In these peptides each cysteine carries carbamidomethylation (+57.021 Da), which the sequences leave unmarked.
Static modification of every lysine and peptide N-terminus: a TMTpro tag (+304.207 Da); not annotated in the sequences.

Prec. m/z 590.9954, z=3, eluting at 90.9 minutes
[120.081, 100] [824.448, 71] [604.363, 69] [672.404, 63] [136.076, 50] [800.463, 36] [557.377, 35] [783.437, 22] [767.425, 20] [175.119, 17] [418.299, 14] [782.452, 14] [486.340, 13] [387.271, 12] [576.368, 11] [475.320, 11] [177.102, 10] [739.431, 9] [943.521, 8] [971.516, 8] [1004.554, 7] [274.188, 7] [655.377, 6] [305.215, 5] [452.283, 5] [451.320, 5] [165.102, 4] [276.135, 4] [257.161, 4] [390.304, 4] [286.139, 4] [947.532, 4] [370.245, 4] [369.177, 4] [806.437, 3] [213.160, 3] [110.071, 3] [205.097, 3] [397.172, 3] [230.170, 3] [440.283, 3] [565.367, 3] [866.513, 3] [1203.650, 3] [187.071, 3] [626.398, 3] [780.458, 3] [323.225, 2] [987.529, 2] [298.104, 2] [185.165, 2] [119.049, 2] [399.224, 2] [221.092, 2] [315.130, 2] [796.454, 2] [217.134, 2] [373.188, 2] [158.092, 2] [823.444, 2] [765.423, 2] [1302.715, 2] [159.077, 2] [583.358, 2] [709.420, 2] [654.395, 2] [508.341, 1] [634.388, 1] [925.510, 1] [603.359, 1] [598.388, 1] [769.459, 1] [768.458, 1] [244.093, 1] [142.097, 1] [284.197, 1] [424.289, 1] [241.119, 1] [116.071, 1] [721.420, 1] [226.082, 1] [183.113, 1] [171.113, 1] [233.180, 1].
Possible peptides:
* LGEYGFQN[Deamidated]AVLVR, probability 0.99
Modified residues: deamidation on N8; Calculated mass: 1769.9637 Da; Error: +0.4 ppm; Matched intensity: 87%; Bonds covered: 12 of 12; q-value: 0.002; Protein match: Albumin (Alb, P02770); Location: 422-434; Protein's organism: Rattus norvegicus; Measured neutral mass: 1769.964 Da; Order not fixed by the main ion series: none
Assigned peaks: 175.12 (y1+) | 274.19 (y2+) | 387.27 (y3+) | 486.34 (y4+) | 557.38 (y5+) | 672.40 (y6+) | 800.46 (y7+) | 947.53 (y8+) | 1004.55 (y9+) | 418.30 (b1+) | 475.32 (b2+) | 604.36 (b3+) | 767.43 (b4+) | 824.45 (b5+) | 971.52 (b6+) | 158.09 (y1-NH3+) | 257.16 (y2-NH3+) | 370.25 (y3-NH3+) | 655.38 (y6-NH3+) | 783.44 (y7-NH3+) | 987.53 (y9-NH3+) | 806.44 (b5-H2O+) | 390.30 (a1+) | 576.37 (a3+) | 739.43 (a4+) | 796.45 (a5+) | 943.52 (a6+) | 159.08 (internal GE-CO) | 171.11 (internal AV) | 177.10 (internal GF-CO) | 185.17 (internal VL-CO) | 187.07 (internal GE) | 205.10 (internal GF) | 213.16 (internal VL) | 221.09 (internal YG) | 244.09 (internal QN[Deamidated]) | 276.14 (internal FQ) | 284.20 (internal AVL) | 286.14 (internal N[Deamidated]AV) | 315.13 (internal QN[Deamidated]A) | 399.22 (internal N[Deamidated]AVL) | 120.08 (imm F) | 136.08 (imm Y) | 305.22 (tag ion)

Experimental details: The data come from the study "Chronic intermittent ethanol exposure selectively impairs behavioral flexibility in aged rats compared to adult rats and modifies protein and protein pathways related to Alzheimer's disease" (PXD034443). In terms of species, the sample is from Rattus norvegicus. The sample: material: hippocampus; time: young adult (8 weeks old at start); tmt mix: ethanol gavage and water gavage rats; fraction: 2. Protein cleavage by trypsin. Instrument | Q Exactive HF.